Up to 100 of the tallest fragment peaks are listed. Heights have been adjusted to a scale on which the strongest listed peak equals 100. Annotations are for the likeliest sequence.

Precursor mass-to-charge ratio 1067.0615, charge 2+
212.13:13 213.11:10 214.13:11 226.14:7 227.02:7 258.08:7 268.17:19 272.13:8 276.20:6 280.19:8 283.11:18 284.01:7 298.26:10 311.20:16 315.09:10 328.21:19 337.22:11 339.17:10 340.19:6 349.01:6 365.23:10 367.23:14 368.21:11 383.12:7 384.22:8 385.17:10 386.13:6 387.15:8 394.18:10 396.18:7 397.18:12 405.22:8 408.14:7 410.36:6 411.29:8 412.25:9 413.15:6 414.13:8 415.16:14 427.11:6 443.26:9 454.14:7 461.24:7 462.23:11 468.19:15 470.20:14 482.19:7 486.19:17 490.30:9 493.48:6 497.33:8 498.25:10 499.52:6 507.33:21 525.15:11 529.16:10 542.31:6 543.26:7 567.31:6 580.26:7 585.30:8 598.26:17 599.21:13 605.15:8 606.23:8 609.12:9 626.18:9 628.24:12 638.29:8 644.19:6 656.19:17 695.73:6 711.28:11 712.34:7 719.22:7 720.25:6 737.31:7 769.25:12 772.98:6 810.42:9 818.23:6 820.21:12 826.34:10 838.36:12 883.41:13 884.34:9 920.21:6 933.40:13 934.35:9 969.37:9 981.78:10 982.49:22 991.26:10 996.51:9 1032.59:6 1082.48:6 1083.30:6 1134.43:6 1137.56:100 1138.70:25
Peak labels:
mz,ion
268.17,b3+
339.17,a4+
365.23,y3+
367.23,b4+
470.20,a5+
498.25,b5+
567.31,b6-H2O+
585.30,b6+
609.12,y5+
628.24,a7+
638.29,b7-H2O+
656.19,b7+
719.22,y6-H2O+
737.31,y6+
769.25,b8+
838.36,y7+
883.41,b9+
884.34,b9+ isotope
933.40,y17++
969.37,y8+
996.51,b10+
1137.56,y10+
1138.70,y10+ isotope
First choice: GLPVMSAINLPAMTKDEFAK
Confidence: 99%
Modifications: none | Calculated mass: 2132.1010 Da | Share of listed intensity explained: 33% | Bonds covered: 13 of 19 | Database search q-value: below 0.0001 | Protein's organism: Bacillus subtilis | Neutral mass: 2132.108 Da | Stretches of unproven order: G1-P3, P11-A12, D16-E17, F18-K20

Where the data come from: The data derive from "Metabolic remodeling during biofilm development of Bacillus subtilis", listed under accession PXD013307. Species of origin: Bacillus subtilis subsp. subtilis NCIB 3610 = ATCC 6051 = DSM 10. The sample: strain: NCIB 3610; material: pellicle biofilm cells; time: 28 h. Proteolysis: trypsin. Peptides were fragmented with HCD. The fragment scans are low resolution (about ±0.5 m/z).